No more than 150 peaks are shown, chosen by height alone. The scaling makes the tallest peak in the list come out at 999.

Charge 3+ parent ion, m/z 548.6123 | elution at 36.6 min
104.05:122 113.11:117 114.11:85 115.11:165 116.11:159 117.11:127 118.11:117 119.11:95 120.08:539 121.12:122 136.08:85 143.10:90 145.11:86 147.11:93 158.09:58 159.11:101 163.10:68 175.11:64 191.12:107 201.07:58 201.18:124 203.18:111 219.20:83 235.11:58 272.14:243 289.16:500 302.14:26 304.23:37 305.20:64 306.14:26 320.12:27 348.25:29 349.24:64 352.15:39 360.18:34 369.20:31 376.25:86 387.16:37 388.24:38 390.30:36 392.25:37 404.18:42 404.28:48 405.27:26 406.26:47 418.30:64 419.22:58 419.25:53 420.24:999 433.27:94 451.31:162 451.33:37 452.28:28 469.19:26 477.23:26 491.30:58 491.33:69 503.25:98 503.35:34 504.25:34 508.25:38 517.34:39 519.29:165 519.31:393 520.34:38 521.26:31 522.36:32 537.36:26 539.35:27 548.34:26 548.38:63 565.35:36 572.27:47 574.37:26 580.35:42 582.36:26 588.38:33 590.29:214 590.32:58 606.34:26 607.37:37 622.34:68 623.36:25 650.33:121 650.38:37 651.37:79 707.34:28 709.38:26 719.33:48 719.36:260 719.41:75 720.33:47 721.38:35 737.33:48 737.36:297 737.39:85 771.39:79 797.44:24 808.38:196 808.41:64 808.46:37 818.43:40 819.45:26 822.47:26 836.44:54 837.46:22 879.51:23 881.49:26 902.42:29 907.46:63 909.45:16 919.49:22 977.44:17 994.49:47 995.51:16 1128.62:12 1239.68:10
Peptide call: (itraq8)-DVMSVAFSVDNR
P(correct): 0.99
Modified residues: an iTRAQ 8-plex tag on the N-terminus | Chemical formula: C63[13C]7H114N19[15N]O23S | Monoisotopic mass: 1642.8292 Da | Matched intensity: 51% | Bond coverage: 10 of 11 | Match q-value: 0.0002 | From protein: Uncharacterized protein (Ahy_B05g075272, A0A444Z0X7) | Species: Arachis hypogaea
Peak identities:
m/z 289.16: y2
m/z 404.18: y3
m/z 503.25: y4
m/z 590.29: y5
m/z 737.36: y6
m/z 808.38: y7
m/z 907.46: y8
m/z 994.49: y9
m/z 420.24: b1
m/z 519.31: b2
m/z 737.39: b4
m/z 836.44: b5
m/z 158.09: y1-NH3
m/z 272.14: y2-NH3
m/z 387.16: y3-NH3
m/z 572.27: y5-H2O
m/z 360.18: y6-H2O 2+
m/z 719.36: b4-H2O
m/z 818.43: b5-H2O
m/z 392.25: a1
m/z 709.38: a4
m/z 235.11: int. FS
m/z 104.05: imm. M
m/z 113.11: reporter ion
m/z 114.11: reporter ion
m/z 115.11: reporter ion
m/z 116.11: reporter ion
m/z 117.11: reporter ion
m/z 118.11: reporter ion
m/z 119.11: reporter ion
m/z 121.12: reporter ion

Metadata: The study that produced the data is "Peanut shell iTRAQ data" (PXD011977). The sample originates from Arachis hypogaea. Protein cleavage by trypsin. The mass spectrometer used for acquisition was TripleTOF 5600.